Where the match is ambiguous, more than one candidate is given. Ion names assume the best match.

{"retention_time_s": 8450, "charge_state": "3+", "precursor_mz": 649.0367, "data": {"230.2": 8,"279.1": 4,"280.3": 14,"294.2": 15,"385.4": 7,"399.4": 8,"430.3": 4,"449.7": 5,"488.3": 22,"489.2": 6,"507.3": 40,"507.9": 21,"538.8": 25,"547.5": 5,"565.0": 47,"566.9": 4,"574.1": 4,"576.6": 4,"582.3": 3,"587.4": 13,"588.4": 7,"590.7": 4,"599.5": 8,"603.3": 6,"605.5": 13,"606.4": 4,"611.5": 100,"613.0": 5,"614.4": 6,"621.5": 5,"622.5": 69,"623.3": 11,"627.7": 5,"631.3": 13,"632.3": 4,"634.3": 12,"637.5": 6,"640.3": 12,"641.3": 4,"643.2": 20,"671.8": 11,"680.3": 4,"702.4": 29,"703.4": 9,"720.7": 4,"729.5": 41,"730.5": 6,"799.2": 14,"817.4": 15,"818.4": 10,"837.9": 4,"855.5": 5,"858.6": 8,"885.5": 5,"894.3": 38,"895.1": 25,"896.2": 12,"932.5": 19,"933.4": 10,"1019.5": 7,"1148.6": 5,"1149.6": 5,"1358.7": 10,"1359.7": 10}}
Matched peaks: 622.5 b7²⁺ | 565.0 b6²⁺ | 729.5 b9²⁺ | 507.3 b5²⁺ | 702.4 y6 | 538.8 b10³⁺ | 488.3 y4 | 643.2 parent-H2O³⁺ | 932.5 y8 | 817.4 y7 | 294.2 b1²⁺ | 587.4 b1 | 605.5 b12³⁺ | 631.3 y11²⁺ | 671.8 b8²⁺ | 1358.7 y12 | 1359.7 y12+i | 818.4 y7+i | 933.4 y8+i | 703.4 y6+i | 399.4 b3²⁺ | 588.4 b1+i | 603.3 y5 | 489.2 y4+i | 449.7 b4²⁺ | 1148.6 y10 | 680.3 y12²⁺
Peptide call: (+229.16)-K(+229.16)PITDDDVDRISL (secure)
Modifications: a TMT 6/10/11-plex tag on the N-terminus and a TMT 6/10/11-plex tag on K1; Intensity explained: 55%; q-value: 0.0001; Source protein: Coatomer subunit beta (Copb1, P23514); Organism: Rattus norvegicus; Observed mass: 1944.088 Da; Order not shown by the fragments: I11-S12

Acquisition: The sample was taken from Rattus norvegicus. Recorded for this sample: strain: Han Wistar (RjHan:WI); time: 12 weeks on diet; diet: CDAA and CSAA animals mixed in one TMT plex. Protease for the digest: trypsin. Acquisition: CID on Orbitrap Fusion Lumos. MS2 resolution: low (0.5 m/z tolerance).